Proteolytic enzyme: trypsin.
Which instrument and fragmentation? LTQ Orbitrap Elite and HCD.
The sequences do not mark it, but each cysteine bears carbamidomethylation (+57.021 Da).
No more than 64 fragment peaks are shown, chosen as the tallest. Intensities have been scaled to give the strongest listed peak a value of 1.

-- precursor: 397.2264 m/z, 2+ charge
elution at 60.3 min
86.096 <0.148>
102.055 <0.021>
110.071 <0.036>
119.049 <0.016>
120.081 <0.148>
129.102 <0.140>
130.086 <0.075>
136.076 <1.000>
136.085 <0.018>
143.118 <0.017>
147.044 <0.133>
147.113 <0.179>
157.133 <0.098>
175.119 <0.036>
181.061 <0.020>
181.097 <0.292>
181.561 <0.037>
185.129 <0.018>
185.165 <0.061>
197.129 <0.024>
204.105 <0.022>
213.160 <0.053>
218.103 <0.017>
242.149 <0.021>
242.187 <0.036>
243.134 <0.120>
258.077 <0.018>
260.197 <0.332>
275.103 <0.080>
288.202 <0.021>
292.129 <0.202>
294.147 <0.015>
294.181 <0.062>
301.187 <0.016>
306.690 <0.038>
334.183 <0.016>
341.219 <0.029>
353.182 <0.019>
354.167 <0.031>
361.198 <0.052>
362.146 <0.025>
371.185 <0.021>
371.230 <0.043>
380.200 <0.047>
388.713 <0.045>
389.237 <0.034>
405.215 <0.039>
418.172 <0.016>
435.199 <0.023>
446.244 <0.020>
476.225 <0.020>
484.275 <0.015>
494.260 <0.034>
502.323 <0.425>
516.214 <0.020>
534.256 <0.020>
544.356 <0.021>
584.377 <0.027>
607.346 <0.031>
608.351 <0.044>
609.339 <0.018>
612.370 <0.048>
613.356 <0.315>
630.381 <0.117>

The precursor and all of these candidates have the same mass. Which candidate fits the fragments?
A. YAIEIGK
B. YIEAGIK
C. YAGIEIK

YAGIEIK, labeled C.

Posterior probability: 0.85
Close rivals: YAGLLEK (0.10)
Annotation, assuming the first:
147.11 y1 +K
260.20 y2 +I
389.24 y3 +E
502.32 y4 +I
630.38 y6 +AG
292.13 b3 +YAG
405.22 b4 +I
534.26 b5 +E
129.10 y1-H2O
130.09 y1-NH3
242.19 y2-H2O
371.23 y3-H2O
612.37 y6-H2O
613.36 y6-NH3
306.69 y6-H2O^2
388.71 precursor-NH3^2
242.15 int(AGI)
243.13 int(IE)
86.10 immonium L/I
102.06 immonium E
136.08 immonium Y